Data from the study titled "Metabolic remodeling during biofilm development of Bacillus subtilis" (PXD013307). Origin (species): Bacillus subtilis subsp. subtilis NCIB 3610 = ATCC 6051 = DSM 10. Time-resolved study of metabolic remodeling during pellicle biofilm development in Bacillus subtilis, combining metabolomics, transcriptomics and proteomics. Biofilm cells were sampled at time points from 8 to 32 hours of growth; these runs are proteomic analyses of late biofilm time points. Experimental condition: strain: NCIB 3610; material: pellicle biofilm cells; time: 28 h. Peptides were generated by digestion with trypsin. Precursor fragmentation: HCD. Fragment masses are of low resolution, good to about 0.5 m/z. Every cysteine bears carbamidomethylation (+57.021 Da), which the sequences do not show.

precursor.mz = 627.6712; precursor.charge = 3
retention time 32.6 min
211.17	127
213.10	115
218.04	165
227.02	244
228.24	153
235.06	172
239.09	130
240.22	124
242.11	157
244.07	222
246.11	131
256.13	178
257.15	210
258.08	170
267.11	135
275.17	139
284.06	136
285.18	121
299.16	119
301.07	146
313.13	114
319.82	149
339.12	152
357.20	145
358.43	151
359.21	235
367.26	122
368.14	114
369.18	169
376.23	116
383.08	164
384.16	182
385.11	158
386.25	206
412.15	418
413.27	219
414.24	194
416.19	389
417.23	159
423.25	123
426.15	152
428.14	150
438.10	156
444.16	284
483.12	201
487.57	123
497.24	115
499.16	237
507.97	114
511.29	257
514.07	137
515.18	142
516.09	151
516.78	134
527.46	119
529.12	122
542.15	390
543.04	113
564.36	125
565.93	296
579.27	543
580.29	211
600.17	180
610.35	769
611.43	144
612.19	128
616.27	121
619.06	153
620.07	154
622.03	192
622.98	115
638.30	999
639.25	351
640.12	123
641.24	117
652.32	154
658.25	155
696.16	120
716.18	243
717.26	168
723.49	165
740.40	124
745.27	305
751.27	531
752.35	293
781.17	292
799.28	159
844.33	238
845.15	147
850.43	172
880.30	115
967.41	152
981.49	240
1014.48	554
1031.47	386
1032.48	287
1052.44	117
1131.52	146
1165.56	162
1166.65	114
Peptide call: RALAPEIVGEEHYAVAR
Probability: 0.99
Modified residues: none
Monoisotopic mass: 1879.9904 Da
Error: +0.7 ppm
Cleavages seen: 8 of 16
From protein: ATP synthase subunit beta (atpD, P37809)
Measured neutral mass: 1879.992 Da
Stretches of unproven order: R1-A4, P5-E6, G9-E11, A14-V15, A16-R17
Peak identities: 246.11 = y2; 313.13 = a3; 376.23 = b7^2; 412.15 = b4; 416.19 = y4; 516.09 = y9^2; 565.93 = y10^2; 579.27 = y5; 580.29 = y5 13C; 610.35 = a6; 638.30 = b6; 639.25 = b6 13C; 751.27 = b7; 752.35 = b7 13C; 850.43 = b8; 1031.47 = y9; 1032.48 = y9 13C; 1165.56 = b11; 1166.65 = b11 13C